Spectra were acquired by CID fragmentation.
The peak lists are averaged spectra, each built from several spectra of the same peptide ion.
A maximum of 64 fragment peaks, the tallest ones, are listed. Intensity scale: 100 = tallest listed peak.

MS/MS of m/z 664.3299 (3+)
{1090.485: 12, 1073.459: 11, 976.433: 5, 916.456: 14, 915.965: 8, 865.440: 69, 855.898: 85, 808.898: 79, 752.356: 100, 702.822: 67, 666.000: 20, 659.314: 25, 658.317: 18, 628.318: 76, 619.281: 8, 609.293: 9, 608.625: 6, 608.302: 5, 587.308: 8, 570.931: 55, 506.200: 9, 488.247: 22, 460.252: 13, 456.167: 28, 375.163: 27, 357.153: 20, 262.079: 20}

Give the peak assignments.
506.200 y4+ | 619.281 y5+ | 976.433 y8+ | 1090.485 y9+ | 659.314 y11++ | 702.822 y12++ | 752.356 y13++ | 808.898 y14++ | 915.965 y16++ | 262.079 b2+ | 375.163 b3+ | 488.247 b4+ | 587.308 b5+ | 1073.459 y9-NH3+ | 357.153 b3-H2O+ | 460.252 a4+ | 658.317 precursor-H2O+++ | 916.456 y16++ 13C

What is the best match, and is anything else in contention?
1. C[Carbamidomethyl]TLIVSNLNNDKIDEDK, probability 0.99